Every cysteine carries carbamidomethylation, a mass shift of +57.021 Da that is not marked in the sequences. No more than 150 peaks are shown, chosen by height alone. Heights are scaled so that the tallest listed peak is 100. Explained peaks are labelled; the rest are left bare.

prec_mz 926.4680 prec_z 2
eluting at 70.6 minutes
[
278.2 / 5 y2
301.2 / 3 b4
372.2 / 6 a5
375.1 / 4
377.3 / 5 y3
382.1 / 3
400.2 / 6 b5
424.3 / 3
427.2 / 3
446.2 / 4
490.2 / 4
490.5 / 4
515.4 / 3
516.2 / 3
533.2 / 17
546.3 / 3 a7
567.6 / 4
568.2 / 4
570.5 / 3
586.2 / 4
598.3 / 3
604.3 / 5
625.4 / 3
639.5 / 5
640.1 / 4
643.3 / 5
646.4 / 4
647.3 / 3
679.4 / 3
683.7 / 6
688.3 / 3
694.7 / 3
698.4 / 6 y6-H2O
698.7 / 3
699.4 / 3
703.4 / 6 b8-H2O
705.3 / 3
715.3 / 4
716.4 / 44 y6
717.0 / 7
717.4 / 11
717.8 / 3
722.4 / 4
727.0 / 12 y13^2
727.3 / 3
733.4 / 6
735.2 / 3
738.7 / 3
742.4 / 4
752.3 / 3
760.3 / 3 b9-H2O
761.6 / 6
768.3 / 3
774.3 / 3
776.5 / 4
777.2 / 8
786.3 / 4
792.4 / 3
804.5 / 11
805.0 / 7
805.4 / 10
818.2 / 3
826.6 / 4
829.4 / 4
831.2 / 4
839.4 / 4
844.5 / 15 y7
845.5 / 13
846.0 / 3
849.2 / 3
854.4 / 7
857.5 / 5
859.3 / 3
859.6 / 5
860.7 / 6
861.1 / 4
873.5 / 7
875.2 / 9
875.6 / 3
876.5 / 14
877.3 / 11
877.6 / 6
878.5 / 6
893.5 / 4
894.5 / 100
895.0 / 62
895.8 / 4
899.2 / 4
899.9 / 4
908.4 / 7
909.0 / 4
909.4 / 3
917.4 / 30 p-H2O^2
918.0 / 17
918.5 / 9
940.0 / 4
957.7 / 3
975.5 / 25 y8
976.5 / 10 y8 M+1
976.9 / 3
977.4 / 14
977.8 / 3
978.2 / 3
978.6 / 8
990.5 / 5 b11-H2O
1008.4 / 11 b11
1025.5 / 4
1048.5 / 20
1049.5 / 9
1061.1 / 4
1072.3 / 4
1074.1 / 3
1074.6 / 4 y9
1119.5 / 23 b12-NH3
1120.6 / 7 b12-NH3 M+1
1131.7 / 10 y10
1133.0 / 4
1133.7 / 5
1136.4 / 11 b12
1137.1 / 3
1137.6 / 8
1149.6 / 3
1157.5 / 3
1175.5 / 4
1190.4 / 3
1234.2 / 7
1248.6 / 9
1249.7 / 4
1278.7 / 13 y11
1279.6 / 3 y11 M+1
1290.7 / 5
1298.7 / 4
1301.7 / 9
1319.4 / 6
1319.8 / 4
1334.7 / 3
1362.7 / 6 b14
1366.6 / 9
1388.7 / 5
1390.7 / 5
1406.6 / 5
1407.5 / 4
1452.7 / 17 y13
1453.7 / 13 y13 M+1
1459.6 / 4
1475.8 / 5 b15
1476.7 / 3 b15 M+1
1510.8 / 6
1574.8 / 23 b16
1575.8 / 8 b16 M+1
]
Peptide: SGVGVSSM[Oxidation]GVMKPELVMK 99%
PTMs: oxidation on M8; Calculated mass: 1850.9304 Da; Backbone bonds with an ion: 11 of 17; Source protein: V-type proton ATPase proteolipid subunit (AB1Y20_009433, A0AB34K3X4); Location: 36-53; Species: Prymnesium parvum; Residues the ladder does not order: S1-G4, P13-E14, M17-K18

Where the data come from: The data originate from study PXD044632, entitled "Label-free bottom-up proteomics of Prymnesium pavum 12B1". The sample was taken from Prymnesium parvum. Conditions of this sample: strain: 12B1; material: lyophilized cell pellet; extract: tryptic peptides (urea/SDS lysate). The peptides come from proteins digested with trypsin. The instrument was Orbitrap Fusion, and the fragmentation method was CID. Fragments were measured at unit resolution, so match them within 0.5 m/z.